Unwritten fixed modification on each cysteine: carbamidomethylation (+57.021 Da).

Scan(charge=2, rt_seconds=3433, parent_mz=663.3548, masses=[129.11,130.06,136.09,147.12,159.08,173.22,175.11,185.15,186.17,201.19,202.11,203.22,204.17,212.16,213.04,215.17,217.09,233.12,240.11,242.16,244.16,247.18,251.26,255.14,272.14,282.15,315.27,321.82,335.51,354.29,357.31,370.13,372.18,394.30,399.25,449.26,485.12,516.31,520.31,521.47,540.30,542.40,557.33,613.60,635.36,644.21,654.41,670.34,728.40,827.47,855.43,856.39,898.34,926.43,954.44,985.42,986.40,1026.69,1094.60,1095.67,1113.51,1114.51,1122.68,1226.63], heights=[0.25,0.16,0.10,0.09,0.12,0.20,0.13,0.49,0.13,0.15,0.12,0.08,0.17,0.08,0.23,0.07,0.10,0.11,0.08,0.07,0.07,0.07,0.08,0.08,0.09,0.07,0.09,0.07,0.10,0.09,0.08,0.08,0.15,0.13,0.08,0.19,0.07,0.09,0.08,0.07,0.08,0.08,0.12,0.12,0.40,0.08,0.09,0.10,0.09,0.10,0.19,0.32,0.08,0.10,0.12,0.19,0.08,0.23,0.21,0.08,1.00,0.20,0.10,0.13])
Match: VLSGISFEVPAGK with a sodium ion in place of a proton (+21.982 Da) (unlocalised)
Confidence in the match: 90%
Fragment ions: y11 = 1113.51 | a2 = 185.15 | y8 = 856.39 | y1-H2O = 129.11 | b2 = 213.04 | a11 = 1094.60 | y11 iso1 = 1114.51 | b8 = 855.43 | y2 = 204.17 | y4 = 372.18 | y12 = 1226.63 | b9 = 954.44 | b6 = 557.33 | a9 = 926.43 | b11 = 1122.68 | y4-H2O = 354.29 | y1 = 147.12 | a3 = 272.14 | parent-H2O++ = 654.41 | b4 = 357.31 | y9++ = 485.12 | b3-H2O = 282.15

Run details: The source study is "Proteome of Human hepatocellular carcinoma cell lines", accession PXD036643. The sample was prepared from Homo sapiens. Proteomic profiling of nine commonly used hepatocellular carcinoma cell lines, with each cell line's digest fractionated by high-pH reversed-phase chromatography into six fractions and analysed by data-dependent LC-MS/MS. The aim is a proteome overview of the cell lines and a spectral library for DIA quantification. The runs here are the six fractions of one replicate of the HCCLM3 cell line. Proteolytic enzyme: trypsin. The spectra come from Q Exactive HF, and fragmentation was by HCD. MS2 resolution: low (0.5 m/z tolerance).